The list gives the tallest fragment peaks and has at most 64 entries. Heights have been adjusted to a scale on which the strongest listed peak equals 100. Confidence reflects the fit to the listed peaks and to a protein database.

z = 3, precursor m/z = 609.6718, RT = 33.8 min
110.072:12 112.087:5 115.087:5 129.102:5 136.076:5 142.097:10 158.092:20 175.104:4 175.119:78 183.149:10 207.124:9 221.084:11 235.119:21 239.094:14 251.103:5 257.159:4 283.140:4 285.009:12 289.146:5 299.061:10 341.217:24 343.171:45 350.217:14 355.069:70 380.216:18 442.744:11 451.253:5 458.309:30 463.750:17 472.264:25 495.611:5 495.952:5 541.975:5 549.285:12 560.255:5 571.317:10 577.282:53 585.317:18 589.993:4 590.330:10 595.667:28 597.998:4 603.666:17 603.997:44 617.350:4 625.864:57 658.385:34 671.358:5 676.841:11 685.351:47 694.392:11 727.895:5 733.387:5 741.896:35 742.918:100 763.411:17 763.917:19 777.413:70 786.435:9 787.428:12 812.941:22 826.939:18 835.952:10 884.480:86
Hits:
1. [Acetyl]-GSRPHPLRPEAELAVR, probability 99%
Modifications: acetylation on the N-terminus
Chemical formula: C79H131N27O23
Calculated monoisotopic mass: 1825.9911 Da
Bond coverage: 10 of 15
Protein match: BTB/POZ domain-containing protein KCTD17 (KCTD17, Q8N5Z5)
Protein positions: 262-277
Protein's organism: Homo sapiens
Order not shown by the fragments: G1-R3, P6-L7, P9-E10, A11-E12
Matched peaks:
y1: 175.12
y4: 458.31
y6: 658.39
y8: 884.48
y8²⁺: 442.74
y11²⁺: 625.86
y12²⁺: 694.39
y13²⁺: 742.92
b3: 343.17
b5: 577.28
b5²⁺: 289.15
b7: 787.43
b8²⁺: 472.26
b10²⁺: 585.32
b12²⁺: 685.35
b13²⁺: 741.90
b14²⁺: 777.41
b15²⁺: 826.94
y1-NH3: 158.09
y2-NH3: 257.16
y11-NH3²⁺: 617.35
b5-NH3: 560.26
b8-NH3²⁺: 463.75
b12-NH3²⁺: 676.84
b13-NH3²⁺: 733.39
a5: 549.29
p-H2O³⁺: 603.67
p-NH3³⁺: 604.00
internal PH-CO: 207.12
internal PH: 235.12
immonium H: 110.07
immonium R-NH3: 112.09

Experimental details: Taxonomy: Homo sapiens. The fragmentation method was HCD.